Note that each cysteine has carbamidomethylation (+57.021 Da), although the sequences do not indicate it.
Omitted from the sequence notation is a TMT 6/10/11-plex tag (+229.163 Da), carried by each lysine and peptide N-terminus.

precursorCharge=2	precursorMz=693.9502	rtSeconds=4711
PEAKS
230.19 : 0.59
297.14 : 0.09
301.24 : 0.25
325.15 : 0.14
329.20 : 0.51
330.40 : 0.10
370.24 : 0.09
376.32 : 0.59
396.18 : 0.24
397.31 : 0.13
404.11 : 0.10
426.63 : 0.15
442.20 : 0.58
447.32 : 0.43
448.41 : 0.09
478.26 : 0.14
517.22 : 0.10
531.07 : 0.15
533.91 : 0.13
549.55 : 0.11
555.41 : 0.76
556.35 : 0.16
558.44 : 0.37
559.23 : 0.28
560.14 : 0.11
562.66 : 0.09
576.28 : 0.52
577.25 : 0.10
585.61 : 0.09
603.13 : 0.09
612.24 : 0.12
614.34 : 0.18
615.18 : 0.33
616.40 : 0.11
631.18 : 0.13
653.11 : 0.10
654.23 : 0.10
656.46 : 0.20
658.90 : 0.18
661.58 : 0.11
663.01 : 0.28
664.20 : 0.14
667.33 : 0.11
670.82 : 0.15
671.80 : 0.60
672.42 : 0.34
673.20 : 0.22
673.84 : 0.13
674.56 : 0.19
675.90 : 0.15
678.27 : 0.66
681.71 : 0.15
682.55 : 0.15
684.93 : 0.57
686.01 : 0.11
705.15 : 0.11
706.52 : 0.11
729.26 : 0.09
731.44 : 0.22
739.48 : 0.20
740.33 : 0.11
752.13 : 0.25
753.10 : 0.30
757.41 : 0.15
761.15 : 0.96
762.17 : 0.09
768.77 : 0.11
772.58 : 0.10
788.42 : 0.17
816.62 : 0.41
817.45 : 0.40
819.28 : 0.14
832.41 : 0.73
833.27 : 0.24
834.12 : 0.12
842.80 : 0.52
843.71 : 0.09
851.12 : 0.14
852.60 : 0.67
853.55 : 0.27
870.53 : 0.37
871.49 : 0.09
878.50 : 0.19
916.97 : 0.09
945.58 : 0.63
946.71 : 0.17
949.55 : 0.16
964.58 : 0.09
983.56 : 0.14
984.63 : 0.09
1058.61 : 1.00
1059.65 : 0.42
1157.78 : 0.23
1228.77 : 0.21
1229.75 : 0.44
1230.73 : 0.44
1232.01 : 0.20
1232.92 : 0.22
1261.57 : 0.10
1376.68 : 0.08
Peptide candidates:
  VLITTLITAGR (near certain)
Mods: only the fixed ones
Chemical formula: C60[13C]4H116N15[15N]O17
Precursor error: +3.6 ppm
Intensity explained: 31%
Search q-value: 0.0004
Precursor neutral mass: 1385.886 Da
Order taken from the database: T8-R11
Peaks accounted for:
m/z 301.24: a1
m/z 329.20: b1
m/z 404.11: y4
m/z 442.20: b2
m/z 517.22: y5
m/z 555.41: b3
m/z 556.35: b3 13C
m/z 656.46: b4
m/z 684.93: precursor-18^2
m/z 731.44: y7
m/z 739.48: b5-18
m/z 740.33: b5-18 13C
m/z 757.41: b5
m/z 832.41: y8
m/z 833.27: y8 13C
m/z 870.53: b6
m/z 871.49: b6 13C
m/z 945.58: y9
m/z 946.71: y9 13C
m/z 983.56: b7
m/z 984.63: b7 13C
m/z 1058.61: y10
m/z 1059.65: y10 13C

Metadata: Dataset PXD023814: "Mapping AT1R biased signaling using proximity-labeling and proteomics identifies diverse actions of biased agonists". The sample was taken from Homo sapiens. Peptides were generated by digestion with trypsin. The fragments were produced by CID. Fragment tolerance: 0.5 m/z.